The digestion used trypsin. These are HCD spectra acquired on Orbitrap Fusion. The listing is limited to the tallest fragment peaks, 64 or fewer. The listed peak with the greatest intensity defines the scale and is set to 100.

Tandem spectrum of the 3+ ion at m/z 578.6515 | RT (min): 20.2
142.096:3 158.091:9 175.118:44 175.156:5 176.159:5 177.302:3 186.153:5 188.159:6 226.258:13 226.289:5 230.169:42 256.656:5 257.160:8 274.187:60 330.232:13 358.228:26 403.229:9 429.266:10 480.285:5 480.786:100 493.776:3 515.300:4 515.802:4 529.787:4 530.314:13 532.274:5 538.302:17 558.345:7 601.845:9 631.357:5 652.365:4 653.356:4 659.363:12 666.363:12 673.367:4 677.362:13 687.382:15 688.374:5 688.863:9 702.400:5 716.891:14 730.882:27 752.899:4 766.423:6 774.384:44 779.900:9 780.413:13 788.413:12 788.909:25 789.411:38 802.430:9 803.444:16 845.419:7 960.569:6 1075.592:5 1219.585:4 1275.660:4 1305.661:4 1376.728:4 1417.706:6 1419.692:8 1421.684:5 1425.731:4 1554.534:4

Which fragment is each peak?
175.118 is y1 +R | 274.187 is y2 +V | 403.229 is y3 +E | 532.274 is y4 +E | 960.569 is y6 +AK[+229.1629] | 480.786 is y6++ | 1075.592 is y7 +N[+0.9840] | 538.302 is y7++ | 1305.661 is y9 +TE | 653.356 is y9++ | 1376.728 is y10 +A | 688.863 is y10++ | 358.228 is b1 +[+229.1629]-Q | 429.266 is b2 +A | 530.314 is b3 +T | 659.363 is b4 +E | 774.384 is b5 +N[+0.9840] | 845.419 is b6 +A | 601.845 is b7++ +K[+229.1629] | 666.363 is b8++ +E | 730.882 is b9++ +E | 780.413 is b10++ +V | 158.091 is y1-NH3 | 257.160 is y2-NH3 | 529.787 is y7-NH3++ | 330.232 is a1 | 631.357 is a4 | 558.345 is internal-AK[+229.1629]E | 673.367 is internal-EN[+0.9840]AK[+229.1629] | 687.382 is internal-AK[+229.1629]EE | 230.169 is whole tag

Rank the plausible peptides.
[+229.1629]-QATEN[+0.9840]AK[+229.1629]EEVR [99%]

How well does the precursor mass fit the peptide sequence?
theoretical_mz=578.6527; error=-2.0 ppm.